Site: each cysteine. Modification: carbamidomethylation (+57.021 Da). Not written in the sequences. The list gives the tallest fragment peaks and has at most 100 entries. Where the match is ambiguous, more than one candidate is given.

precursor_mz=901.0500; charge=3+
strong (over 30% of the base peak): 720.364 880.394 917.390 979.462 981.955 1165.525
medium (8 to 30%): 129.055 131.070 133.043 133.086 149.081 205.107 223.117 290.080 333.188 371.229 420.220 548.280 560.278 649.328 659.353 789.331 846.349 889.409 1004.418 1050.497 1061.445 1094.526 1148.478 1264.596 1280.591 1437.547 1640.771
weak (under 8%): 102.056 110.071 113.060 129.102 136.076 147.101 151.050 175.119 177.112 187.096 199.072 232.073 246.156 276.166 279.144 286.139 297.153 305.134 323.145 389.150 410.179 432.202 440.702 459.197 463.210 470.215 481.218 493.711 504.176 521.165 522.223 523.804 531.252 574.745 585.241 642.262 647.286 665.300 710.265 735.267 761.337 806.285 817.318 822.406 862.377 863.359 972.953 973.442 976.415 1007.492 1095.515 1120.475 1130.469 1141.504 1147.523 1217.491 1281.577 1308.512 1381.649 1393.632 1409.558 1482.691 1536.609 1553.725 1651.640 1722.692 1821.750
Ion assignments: -
ID: unknown
Observed mass: 2700.128 Da

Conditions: Enzyme used for proteolysis: trypsin. Fragmentation: HCD; instrument: Q Exactive.